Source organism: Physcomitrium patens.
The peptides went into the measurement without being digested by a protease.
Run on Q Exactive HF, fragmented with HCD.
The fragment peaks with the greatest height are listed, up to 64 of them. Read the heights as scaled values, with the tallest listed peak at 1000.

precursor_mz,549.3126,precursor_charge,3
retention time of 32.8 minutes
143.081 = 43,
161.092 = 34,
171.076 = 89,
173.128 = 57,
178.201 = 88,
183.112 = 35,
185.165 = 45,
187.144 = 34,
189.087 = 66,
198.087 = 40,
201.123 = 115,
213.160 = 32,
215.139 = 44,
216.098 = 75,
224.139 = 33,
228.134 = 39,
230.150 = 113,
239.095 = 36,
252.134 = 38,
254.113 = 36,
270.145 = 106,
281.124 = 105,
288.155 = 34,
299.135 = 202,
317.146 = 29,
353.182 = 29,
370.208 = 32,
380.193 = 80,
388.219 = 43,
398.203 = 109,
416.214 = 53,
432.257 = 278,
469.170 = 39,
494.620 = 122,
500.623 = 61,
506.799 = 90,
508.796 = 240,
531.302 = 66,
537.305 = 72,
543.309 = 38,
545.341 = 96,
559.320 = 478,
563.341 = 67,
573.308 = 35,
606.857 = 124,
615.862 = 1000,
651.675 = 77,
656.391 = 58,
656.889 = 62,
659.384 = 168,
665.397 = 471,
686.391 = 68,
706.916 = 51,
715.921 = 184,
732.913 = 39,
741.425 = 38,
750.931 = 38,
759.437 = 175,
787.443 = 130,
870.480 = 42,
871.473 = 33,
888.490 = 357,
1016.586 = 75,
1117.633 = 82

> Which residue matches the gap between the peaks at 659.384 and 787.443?
Difference 128.059, in line with glutamine (Q) (residue mass 128.059).

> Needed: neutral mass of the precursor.
1644.916 Da, where the mass equals 3 times (m/z − 1.00728).

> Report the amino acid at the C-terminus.
Residue: serine (S).

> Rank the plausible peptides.
GASTVLTKTQNIGRIS (prob. 99%)

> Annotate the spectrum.
161.09 is ST-CO internal, 171.08 is ST-H2O internal, 185.17 is VL-CO internal, 187.14 is LT-CO internal, 189.09 is ST internal, 198.09 is b3-H2O, 201.12 is y2-H2O, 213.16 is VL internal, 215.14 is LT internal, 216.10 is b3, 228.13 is NI internal, 230.15 is TK internal, 270.15 is STV-H2O internal, 288.16 is STV internal, 299.14 is b4-H2O, 317.15 is b4, 388.22 is a5, 398.20 is b5-H2O, 416.21 is b5, 432.26 is y4, 508.80 is y9(2+), 543.31 is precursor-H2O(3+), 545.34 is y5, 559.32 is y10(2+), 606.86 is y11-H2O(2+), 615.86 is y11(2+), 656.39 is y12-H2O(2+), 656.89 is y12-NH3(2+), 659.38 is y6, 665.40 is y12(2+), 706.92 is y13-H2O(2+), 715.92 is y13(2+), 759.44 is y14(2+), 787.44 is y7, 870.48 is y8-H2O, 888.49 is y8, 1016.59 is y9, 1117.63 is y10

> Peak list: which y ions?
y4, y5, y6, y7, y8, y9, y10, y11, y12, y13 and y14.

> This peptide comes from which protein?
ATP synthase subunit beta, chloroplastic (atpB, P80658), residues 9 to 24.

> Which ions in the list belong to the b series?
b3, b4 and b5.